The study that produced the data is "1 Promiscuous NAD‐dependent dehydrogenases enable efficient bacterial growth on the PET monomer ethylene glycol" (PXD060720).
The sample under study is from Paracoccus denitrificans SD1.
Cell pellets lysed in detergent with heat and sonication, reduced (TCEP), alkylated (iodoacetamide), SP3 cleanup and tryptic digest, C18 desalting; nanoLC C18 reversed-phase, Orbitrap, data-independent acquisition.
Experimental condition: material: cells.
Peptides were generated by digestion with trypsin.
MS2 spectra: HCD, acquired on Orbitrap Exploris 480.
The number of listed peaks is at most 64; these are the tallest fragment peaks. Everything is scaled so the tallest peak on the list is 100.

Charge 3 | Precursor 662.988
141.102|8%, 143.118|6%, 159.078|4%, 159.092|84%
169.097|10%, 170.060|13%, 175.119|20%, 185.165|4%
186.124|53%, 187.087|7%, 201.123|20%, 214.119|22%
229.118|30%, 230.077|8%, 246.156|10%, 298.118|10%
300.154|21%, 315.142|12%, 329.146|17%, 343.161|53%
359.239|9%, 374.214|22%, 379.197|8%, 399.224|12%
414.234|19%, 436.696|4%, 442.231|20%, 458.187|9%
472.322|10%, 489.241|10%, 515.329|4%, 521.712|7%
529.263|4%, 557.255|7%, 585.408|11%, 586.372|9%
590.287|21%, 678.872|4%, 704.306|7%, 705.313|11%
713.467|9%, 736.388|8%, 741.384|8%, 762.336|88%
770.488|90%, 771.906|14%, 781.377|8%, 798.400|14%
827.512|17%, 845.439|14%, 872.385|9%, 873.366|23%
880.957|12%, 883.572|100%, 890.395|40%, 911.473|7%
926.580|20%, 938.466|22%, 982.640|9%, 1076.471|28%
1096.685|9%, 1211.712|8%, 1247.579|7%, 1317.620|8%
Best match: NVEDVLAGLWQGDTDQAR (prob. 99%)
Mods: none
Monoisotopic mass: 1985.9443 Da
Intensity explained: 53%
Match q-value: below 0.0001
Protein match: UvrABC system protein B (uvrB, A1B1L9)
Location: 627-644
Species: Paracoccus denitrificans
Residues whose order the peaks leave open: N1-V2
Peak labels:
141.102|8% "unknown", 143.118|6% "unknown", 159.078|4% "unknown", 159.092|84% "immonium W"
169.097|10% "unknown", 170.060|13% "unknown", 175.119|20% "y1", 185.165|4% "unknown"
186.124|53% "a2", 187.087|7% "unknown", 201.123|20% "int. VE-CO", 214.119|22% "b2"
229.118|30% "int. VE", 230.077|8% "unknown", 246.156|10% "y2", 298.118|10% "unknown"
300.154|21% "unknown", 315.142|12% "int. WQ", 329.146|17% "unknown", 343.161|53% "b3"
359.239|9% "unknown", 374.214|22% "y3", 379.197|8% "unknown", 399.224|12% "int. DVLA"
414.234|19% "unknown", 436.696|4% "y8-H2O++", 442.231|20% "unknown", 458.187|9% "b4"
472.322|10% "unknown", 489.241|10% "y4", 515.329|4% "unknown", 521.712|7% "unknown"
529.263|4% "a5", 557.255|7% "b5", 585.408|11% "unknown", 586.372|9% "unknown"
590.287|21% "y5", 678.872|4% "unknown", 704.306|7% "unknown", 705.313|11% "y6"
713.467|9% "unknown", 736.388|8% "unknown", 741.384|8% "b7", 762.336|88% "y7"
770.488|90% "unknown", 771.906|14% "unknown", 781.377|8% "b8-NH3", 798.400|14% "b8"
827.512|17% "unknown", 845.439|14% "unknown", 872.385|9% "y8-H2O", 873.366|23% "y8-NH3"
880.957|12% "unknown", 883.572|100% "unknown", 890.395|40% "y8", 911.473|7% "b9"
926.580|20% "unknown", 938.466|22% "unknown", 982.640|9% "unknown", 1076.471|28% "y9"
1096.685|9% "unknown", 1211.712|8% "unknown", 1247.579|7% "unknown", 1317.620|8% "y12"